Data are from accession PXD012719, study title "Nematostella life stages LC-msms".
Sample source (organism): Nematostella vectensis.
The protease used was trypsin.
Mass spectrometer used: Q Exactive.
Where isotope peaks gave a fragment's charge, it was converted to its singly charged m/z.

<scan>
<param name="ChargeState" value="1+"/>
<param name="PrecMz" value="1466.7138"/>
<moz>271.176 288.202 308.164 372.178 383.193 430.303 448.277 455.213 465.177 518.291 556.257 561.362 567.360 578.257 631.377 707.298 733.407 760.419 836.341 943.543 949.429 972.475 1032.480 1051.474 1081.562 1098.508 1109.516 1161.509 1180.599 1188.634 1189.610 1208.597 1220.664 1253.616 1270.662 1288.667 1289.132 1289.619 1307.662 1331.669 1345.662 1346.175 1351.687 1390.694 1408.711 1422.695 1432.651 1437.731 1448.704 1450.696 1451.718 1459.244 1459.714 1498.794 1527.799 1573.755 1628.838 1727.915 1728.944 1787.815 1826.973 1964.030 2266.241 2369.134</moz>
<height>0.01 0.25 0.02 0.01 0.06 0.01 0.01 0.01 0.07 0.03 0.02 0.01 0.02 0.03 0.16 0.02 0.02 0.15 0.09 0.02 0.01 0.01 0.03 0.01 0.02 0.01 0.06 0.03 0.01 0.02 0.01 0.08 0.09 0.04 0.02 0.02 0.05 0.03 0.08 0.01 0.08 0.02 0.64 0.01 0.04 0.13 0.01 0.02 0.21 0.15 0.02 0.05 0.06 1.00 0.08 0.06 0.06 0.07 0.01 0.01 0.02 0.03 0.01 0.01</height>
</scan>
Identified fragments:
  288.202 y2+
  518.291 y4+
  631.377 y5+
  760.419 y6+
  1188.634 y9+
  1351.687 y10+
  465.177 b3+
  578.257 b4+
  707.298 b5+
  836.341 b6+
  949.429 b7+
  1161.509 b9-H2O+
  1448.704 p-H2O+
  372.178 internal LEE
Proposed peptides:
1. DYWLEELTELR (99%)
Modified residues: none
Chemical formula: C67H99N15O22
Calculated monoisotopic mass: 1465.7089 Da
Error: -1.6 ppm
Share of listed intensity explained: 38%
Backbone bonds with an ion: 8 of 10
Protein: phosphoenolpyruvate carboxykinase (GTP) (NEMVEDRAFT_v1g166166, A7S416)
Position in protein: 579-589
Organism: Nematostella vectensis
Neutral mass: 1465.707 Da
Order not shown by the fragments: T8-E9, L10-R11